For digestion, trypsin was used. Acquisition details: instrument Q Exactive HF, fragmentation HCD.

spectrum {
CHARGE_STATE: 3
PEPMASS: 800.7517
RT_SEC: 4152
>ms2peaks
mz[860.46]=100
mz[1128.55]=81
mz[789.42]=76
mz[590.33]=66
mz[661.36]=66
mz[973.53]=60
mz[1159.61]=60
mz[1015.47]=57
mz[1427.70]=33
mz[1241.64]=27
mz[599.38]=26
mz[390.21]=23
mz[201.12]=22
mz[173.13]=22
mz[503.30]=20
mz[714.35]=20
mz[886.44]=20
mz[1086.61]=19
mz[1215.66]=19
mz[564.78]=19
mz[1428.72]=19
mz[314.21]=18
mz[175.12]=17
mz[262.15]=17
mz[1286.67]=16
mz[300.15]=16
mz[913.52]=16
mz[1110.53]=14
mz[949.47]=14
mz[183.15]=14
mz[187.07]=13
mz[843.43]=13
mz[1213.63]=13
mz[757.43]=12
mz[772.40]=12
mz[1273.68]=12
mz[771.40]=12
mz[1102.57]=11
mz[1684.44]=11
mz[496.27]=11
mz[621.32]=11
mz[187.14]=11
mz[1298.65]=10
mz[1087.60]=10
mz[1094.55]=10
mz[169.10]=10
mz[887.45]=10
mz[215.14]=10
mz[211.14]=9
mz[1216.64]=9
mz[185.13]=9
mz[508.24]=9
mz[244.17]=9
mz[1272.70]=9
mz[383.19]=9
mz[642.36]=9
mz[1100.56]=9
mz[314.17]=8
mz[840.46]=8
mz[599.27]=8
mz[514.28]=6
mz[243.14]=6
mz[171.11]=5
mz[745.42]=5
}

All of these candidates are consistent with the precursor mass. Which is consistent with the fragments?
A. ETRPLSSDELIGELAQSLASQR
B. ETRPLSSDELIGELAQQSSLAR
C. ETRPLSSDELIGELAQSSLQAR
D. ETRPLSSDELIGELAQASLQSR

Result: D, ETRPLSSDELIGELAQASLQSR.

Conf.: confident, 99%
Fragment ions:
y8: 860.46
b10: 1128.55
y7: 789.42
y5: 590.33
y6: 661.36
y11: 1159.61
b9: 1015.47
b13: 1427.70
b11: 1241.64
y3: 390.21
LS internal: 201.12
LS-28 internal: 173.13
y4: 503.30
b13^2: 714.35
b8: 886.44
b10^2: 564.78
y1: 175.12
y2: 262.15
IGE internal: 300.15
b10-18: 1110.53
PL-28 internal: 183.15
GE internal: 187.07
y8-17: 843.43
y7-17: 772.40
b7: 771.40
y10: 1102.57
b11^2: 621.32
b12: 1298.65
EL-28 internal: 215.14
PL internal: 211.14
LA internal: 185.13
b9^2: 508.24
y12: 1272.70
a10: 1100.56
ELA internal: 314.17
EL internal: 243.14
IG internal: 171.11